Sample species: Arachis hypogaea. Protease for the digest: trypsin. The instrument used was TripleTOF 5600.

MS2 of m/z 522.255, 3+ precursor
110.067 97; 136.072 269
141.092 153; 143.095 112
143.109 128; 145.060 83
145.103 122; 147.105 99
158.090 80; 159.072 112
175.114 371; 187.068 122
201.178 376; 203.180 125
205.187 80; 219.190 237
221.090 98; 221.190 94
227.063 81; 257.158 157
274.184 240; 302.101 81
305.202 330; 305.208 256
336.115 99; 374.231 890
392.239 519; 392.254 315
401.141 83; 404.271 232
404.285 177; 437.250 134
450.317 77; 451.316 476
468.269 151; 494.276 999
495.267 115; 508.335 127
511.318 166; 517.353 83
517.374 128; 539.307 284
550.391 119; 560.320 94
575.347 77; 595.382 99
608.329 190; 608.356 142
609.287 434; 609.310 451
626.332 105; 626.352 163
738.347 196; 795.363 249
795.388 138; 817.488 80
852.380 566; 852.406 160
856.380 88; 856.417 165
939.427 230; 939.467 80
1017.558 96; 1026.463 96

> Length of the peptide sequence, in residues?
12 residues in total.

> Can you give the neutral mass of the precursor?
1563.743 Da, calculated as (m/z − 1.00728) × 3.

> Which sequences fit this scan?
(itraq8)-SFSSGGEDGYVR - very strong

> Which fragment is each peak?
158.090: y(1)-NH3 | 257.158: y(2)-NH3 | 274.184: y(2) | 302.101: internal GED | 392.239: b(1) | 437.250: y(3) | 494.276: y(4) | 511.318: a(2) | 539.307: b(2) | 608.329: b(3)-H2O | 609.310: y(5) | 626.352: b(3) | 738.347: y(6) | 795.363: y(7) | 852.380: y(8) | 939.427: y(9) | 1026.463: y(10)

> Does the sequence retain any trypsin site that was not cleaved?
The peptide contains none.

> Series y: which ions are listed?
y2, y3, y4, y5, y6, y7, y8, y9 and y10.

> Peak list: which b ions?
b1, b2 and b3.

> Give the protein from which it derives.
Serine-threonine kinase receptor-associated protein (Ahy_B05g077589, A0A444Z591), residues 123 to 134.